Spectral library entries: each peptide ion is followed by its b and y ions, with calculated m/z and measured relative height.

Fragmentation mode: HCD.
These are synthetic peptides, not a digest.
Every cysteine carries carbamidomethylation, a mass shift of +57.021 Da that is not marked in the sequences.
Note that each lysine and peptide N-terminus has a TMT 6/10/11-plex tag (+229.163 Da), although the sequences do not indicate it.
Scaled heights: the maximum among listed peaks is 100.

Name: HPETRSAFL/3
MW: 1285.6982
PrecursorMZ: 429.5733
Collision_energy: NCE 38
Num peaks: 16
132.102 36 y1
184.118 17 b1^2+
232.645 2 b2^2+
279.170 8 y2
297.166 4 b3^2+
367.229 100 b1
425.740 24 b5^2+
460.745 10 y8^2+
464.282 1 b2
469.256 27 b6^2+
504.775 32 b7^2+
578.309 8 b8^2+
593.324 13 b3
694.388 27 y6
823.431 26 y7
920.484 8 y8

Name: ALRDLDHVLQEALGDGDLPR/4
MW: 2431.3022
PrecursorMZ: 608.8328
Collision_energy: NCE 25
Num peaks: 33
272.172 4 y2
365.180 1 y7^2+
383.891 3 b8^3+
385.256 7 y3
421.585 3 b9^3+
421.722 7 y8^2+
457.269 2 b6^2+
464.272 19 b10^3+
500.283 3 y4
507.286 62 b11^3+
525.798 8 b7^2+
530.965 100 b12^3+
557.304 15 y5
568.660 9 b13^3+
575.333 13 b8^2+
585.791 2 y11^2+
587.667 8 b14^3+
626.009 9 b15^3+
631.875 22 b9^2+
645.016 2 b16^3+
672.331 15 y6
683.359 4 b17^3+
695.904 9 b10^2+
729.353 72 y7
760.425 14 b11^2+
795.944 49 b12^2+
842.437 24 y8
852.486 5 b13^2+
880.996 1 b14^2+
913.474 8 y9
1024.534 2 b17^2+
1042.516 6 y10
1170.575 1 y11

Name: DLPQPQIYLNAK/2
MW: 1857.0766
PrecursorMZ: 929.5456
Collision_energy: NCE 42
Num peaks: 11
345.197 100 b1
376.276 15 y1
447.313 30 y2
458.281 26 b2
555.334 7 b3
561.356 5 y3
674.440 3 y4
683.393 10 b4
837.503 3 y5
908.504 3 b6
1175.699 1 y8